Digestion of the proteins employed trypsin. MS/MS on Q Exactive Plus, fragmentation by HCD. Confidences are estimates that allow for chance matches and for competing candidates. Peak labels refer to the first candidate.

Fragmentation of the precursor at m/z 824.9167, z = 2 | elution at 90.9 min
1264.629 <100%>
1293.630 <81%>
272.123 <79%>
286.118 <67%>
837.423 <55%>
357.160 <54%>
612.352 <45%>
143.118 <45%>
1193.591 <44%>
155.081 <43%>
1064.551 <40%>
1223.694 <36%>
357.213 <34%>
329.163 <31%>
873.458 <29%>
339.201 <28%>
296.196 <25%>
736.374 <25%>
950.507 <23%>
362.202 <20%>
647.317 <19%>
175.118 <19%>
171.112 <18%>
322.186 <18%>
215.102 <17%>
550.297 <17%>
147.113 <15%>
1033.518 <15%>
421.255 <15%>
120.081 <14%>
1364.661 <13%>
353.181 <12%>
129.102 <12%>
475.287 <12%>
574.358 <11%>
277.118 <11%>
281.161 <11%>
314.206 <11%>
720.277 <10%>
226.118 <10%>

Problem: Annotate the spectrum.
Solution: 175.118 -> y1 +R | 322.186 -> y2 +F | 421.255 -> y3 +V | 550.297 -> y4 +E | 736.374 -> y5 +W | 837.423 -> y6 +T | 950.507 -> y7 +L | 1064.551 -> y8 +N | 1193.591 -> y9 +E | 1264.629 -> y10 +A | 215.102 -> b2 +VD | 272.123 -> b3 +G | 120.081 -> immonium F

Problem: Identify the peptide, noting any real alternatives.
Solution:
- VDGIAENLTWEVFR - 99%

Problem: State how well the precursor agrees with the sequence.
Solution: The deviation from the calculated m/z of 824.9201 is -4.1 ppm.

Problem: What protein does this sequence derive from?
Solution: ThiC-associated domain-containing protein (AXG93_1278s1140, A0A176WS42), residues 293 to 306.